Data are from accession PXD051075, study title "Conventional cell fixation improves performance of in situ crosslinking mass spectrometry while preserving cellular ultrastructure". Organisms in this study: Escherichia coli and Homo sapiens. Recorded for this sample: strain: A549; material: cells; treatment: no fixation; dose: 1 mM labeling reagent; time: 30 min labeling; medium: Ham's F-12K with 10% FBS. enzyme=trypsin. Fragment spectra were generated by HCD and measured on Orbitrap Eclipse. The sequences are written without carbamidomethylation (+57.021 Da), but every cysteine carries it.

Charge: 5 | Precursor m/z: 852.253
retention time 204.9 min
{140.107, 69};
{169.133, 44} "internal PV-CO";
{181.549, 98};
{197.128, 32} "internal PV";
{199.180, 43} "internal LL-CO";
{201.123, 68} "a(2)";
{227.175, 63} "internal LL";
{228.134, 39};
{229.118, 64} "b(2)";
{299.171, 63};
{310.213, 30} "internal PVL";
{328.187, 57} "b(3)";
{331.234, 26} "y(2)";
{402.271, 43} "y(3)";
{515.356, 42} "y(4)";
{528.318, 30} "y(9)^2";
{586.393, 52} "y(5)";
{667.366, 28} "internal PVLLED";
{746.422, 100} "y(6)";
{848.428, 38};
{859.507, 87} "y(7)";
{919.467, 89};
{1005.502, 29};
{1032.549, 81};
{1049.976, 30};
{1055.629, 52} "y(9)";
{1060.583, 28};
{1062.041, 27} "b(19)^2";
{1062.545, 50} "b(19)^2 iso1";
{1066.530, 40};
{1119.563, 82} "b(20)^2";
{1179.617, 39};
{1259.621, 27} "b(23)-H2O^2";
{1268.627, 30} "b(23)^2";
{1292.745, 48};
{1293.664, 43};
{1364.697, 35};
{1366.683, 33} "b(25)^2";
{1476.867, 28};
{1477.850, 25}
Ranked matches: {"DIVLVAYSALGSHREEPWVDPNSPVLLEDPVLCALAK[Propionyl]K": "very low", "DIVLVAYSALGSHREEPWVDPNSPVLLEDPVLCALAKK[Propionyl]": "very low"}